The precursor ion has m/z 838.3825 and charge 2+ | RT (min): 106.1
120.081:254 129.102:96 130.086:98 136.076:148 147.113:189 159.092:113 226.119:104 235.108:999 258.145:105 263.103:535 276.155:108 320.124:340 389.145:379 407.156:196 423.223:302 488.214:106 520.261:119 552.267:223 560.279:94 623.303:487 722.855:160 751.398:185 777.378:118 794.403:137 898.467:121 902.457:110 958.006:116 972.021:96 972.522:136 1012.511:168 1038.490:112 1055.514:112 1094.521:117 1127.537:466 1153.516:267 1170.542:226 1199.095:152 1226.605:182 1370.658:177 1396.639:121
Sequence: DFGSVDNFK(+43.01)AEFEK
Confidence: probable
PTMs: carbamylation on K9 | Chemical formula: C75H106N18O26 | Precursor error: -1.3 ppm | Matched intensity: 67% | Bond coverage: 11 of 13 | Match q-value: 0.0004 | Observed mass: 1674.750 Da
Explained peaks:
120.081,imm F
129.102,y1-18
130.086,y1-17
147.113,y1
235.108,a2
258.145,y2-18
263.103,b2
276.155,y2
320.124,b3
389.145,b4-18
407.156,b4
423.223,y3
488.214,b5-18
552.267,y4
623.303,y5
777.378,y6-17
794.403,y6
1038.490,y8-17
1055.514,y8
1153.516,y9-17
1170.542,y9
1396.639,y12-17

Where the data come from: Protease for the digest: trypsin. Instrument used: Q Exactive HF. Fragmentation used: HCD.